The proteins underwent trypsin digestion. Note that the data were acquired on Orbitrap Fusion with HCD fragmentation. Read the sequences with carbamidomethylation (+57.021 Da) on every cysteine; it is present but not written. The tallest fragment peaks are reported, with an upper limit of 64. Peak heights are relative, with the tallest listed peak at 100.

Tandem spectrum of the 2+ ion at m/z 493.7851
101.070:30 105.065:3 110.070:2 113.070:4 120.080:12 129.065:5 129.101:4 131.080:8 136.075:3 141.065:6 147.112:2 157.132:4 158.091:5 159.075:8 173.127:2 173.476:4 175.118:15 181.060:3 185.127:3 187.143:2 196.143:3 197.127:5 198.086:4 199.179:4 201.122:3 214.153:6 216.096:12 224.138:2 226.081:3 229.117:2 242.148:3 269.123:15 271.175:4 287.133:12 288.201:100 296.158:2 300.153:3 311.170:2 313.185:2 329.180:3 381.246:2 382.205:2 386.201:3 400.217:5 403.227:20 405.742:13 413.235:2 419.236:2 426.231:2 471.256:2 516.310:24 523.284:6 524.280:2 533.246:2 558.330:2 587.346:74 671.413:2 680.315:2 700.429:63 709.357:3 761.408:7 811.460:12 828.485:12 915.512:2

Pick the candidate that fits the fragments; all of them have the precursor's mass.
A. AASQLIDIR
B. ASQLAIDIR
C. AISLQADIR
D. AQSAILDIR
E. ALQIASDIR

ASQLAIDIR (B). The counts of b and y ions that match are 6 for A, 12 for B, 5 for C, 8 for D and 6 for E.

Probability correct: 0.99
Assigned peaks: 175.118 is y1 +R; 288.201 is y2 +I; 403.227 is y3 +D; 516.310 is y4 +I; 587.346 is y5 +A; 700.429 is y6 +L; 828.485 is y7 +Q; 915.512 is y8 +S; 159.075 is b2 +AS; 287.133 is b3 +Q; 400.217 is b4 +L; 471.256 is b5 +A; 158.091 is y1-NH3; 271.175 is y2-NH3; 386.201 is y3-NH3; 811.460 is y7-NH3; 405.742 is y7-H2O++; 141.065 is b2-H2O; 269.123 is b3-H2O; 382.205 is b4-H2O; 131.080 is a2; 157.132 is int(LA-CO); 185.127 is int(LA); 198.086 is int(SQ-H2O); 201.122 is int(ID-CO); 214.153 is int(QL-CO); 216.096 is int(SQ); 229.117 is int(ID); 242.148 is int(QL); 300.153 is int(AID); 311.170 is int(SQL-H2O); 313.185 is int(QLA); 329.180 is int(SQL); 413.235 is int(LAID); 101.070 is Imm-Q